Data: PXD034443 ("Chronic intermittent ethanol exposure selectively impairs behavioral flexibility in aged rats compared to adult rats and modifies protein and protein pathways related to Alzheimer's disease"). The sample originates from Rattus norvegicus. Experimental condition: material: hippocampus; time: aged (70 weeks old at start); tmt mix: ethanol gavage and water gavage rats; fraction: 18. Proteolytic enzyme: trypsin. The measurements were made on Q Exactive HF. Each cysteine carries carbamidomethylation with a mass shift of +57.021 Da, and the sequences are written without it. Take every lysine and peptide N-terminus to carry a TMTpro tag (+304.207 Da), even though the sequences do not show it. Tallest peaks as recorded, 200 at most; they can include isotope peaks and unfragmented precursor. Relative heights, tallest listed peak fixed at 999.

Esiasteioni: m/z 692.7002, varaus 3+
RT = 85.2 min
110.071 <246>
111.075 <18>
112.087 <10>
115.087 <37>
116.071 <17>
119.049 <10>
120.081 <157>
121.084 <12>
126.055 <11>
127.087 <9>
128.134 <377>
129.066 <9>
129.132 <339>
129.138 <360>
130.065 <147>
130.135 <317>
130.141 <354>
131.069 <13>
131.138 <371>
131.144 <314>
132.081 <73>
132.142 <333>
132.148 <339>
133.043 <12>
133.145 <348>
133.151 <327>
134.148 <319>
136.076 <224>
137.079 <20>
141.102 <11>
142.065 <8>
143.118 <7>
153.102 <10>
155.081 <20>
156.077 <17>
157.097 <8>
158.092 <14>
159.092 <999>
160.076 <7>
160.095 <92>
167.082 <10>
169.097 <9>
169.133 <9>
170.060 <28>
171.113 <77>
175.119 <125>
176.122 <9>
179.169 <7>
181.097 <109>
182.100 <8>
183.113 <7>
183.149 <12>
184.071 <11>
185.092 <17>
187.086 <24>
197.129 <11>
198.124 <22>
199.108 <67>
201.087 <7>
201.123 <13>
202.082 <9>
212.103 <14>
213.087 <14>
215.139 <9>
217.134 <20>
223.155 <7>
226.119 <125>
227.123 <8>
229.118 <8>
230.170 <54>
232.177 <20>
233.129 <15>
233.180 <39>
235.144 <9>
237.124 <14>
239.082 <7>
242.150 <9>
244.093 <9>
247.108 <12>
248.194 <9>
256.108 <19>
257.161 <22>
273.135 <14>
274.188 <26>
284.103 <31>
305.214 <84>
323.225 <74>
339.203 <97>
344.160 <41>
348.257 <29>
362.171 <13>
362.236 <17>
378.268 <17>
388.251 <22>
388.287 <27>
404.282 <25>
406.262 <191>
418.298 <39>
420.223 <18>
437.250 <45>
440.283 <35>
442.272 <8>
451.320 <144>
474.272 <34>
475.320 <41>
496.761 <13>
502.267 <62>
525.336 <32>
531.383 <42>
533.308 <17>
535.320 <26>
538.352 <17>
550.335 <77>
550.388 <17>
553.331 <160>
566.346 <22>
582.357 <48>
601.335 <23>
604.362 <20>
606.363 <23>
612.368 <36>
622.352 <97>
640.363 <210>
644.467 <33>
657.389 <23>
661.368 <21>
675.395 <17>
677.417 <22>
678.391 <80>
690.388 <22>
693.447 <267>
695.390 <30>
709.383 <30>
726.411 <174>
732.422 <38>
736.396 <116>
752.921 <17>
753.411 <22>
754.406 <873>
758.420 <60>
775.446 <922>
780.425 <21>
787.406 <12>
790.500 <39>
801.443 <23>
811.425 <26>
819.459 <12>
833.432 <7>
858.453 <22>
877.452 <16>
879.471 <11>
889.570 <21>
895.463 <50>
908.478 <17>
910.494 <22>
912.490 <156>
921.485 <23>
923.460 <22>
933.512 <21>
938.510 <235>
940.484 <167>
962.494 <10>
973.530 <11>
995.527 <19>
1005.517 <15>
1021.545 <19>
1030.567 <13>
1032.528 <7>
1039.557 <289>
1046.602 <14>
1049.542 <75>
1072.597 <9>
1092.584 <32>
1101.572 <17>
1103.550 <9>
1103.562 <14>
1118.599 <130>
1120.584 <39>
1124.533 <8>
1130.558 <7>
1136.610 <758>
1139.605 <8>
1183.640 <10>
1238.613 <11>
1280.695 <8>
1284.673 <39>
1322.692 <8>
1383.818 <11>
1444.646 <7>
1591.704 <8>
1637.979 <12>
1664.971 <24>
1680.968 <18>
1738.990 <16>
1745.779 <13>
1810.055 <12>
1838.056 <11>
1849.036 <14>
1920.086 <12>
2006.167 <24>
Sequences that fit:
1. TFSNWPTYPQLYVR, probability 99%
Modified residues: only the fixed ones; Molecular formula: C93[13C]7H143N21[15N]2O25; Calculated monoisotopic mass: 2075.0801 Da; Intensity explained: 78%; Bond coverage: 13 of 13; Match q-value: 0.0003; Protein: Glutaredoxin-3 (Glrx3, Q9JLZ1); Position in protein: 297-310; Species: Rattus norvegicus; Observed mass: 2075.079 Da; Stretches of unproven order: none
Fragment ions:
112.087  imm R-17
120.081  imm F
121.084  imm F isotope
128.134  reporter ion
129.132  reporter ion
129.138  reporter ion
130.135  reporter ion
130.141  reporter ion
131.138  reporter ion
131.144  reporter ion
132.142  reporter ion
132.148  reporter ion
133.145  reporter ion
133.151  reporter ion
134.148  reporter ion
136.076  imm Y
137.079  imm Y isotope
158.092  y1-17
159.092  imm W
160.095  imm W isotope
171.113  int(PT-28)
175.119  y1
176.122  y1 isotope
181.097  int(PT-18)
182.100  int(PT-18) isotope
184.071  int(SN-18)
198.124  int(PQ-28)
199.108  int(PT)
202.082  int(SN)
226.119  int(PQ)
227.123  int(PQ) isotope
242.150  int(QL)
257.161  y2-17
274.188  y2
305.214  cleaved tag
339.203  int(PQL)
344.160  int(PTY-18)
362.171  int(PTY)
378.268  a1
406.262  b1
420.223  y3-17
437.250  y3
502.267  int(YPQL)
525.336  a2
533.308  y4-17
535.320  b2-18
550.335  y4
553.331  b2
601.335  int(PQLYV)
612.368  a3
622.352  b3-18
640.363  b3
661.368  y5-17
678.391  y5
726.411  a4
736.396  b4-18
754.406  b4
758.420  y6-17
775.446  y6
912.490  a5
921.485  y7-17
923.460  b5-17
938.510  y7
940.484  b5
1021.545  y8-18
1039.557  y8
1118.599  y9-18
1120.584  b7-18
1136.610  y9
1322.692  y10